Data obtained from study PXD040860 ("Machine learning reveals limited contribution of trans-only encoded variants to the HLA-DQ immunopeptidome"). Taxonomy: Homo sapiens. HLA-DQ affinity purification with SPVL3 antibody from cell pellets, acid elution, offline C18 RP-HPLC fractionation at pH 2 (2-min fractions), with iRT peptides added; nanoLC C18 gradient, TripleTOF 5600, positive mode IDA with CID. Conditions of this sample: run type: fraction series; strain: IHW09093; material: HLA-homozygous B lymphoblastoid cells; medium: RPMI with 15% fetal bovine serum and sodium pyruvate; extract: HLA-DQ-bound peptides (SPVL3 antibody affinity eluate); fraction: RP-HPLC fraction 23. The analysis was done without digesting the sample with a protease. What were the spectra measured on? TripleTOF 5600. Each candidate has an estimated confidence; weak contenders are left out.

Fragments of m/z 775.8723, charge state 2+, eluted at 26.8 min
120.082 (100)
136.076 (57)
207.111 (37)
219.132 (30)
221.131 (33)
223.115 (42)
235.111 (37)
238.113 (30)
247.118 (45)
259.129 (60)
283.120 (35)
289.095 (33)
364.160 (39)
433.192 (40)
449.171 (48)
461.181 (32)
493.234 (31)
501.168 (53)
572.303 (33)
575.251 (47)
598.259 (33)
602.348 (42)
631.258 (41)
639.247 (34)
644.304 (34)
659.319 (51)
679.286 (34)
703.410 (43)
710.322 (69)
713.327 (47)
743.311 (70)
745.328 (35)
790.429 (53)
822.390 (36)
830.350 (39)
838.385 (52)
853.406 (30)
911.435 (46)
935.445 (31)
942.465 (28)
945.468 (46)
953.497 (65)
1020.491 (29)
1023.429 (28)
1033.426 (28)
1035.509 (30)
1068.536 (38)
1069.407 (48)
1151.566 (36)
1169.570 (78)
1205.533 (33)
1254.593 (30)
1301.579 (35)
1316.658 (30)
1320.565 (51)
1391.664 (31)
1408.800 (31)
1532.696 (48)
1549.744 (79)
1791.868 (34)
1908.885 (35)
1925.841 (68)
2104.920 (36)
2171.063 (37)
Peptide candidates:
1. FSFTDYSTKENVL - secure, 99%
PTMs: none; Formula: C71H103N15O24; Calculated monoisotopic mass: 1549.7300 Da; Bond coverage: 9 of 12; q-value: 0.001; Protein: Cochlin (COCH, O43405); Taxon: Homo sapiens
Marked peaks: 120.082 imm F; 136.076 imm Y; 207.111 a2; 235.111 b2; 364.160 b3-H2O; 598.259 b5; 602.348 y5; 703.410 y6; 710.322 b12²⁺; 743.311 b6-H2O; 790.429 y7; 830.350 b7-H2O; 953.497 y8; 1068.536 y9; 1151.566 y10-H2O; 1169.570 y10; 1316.658 y11; 1320.565 b11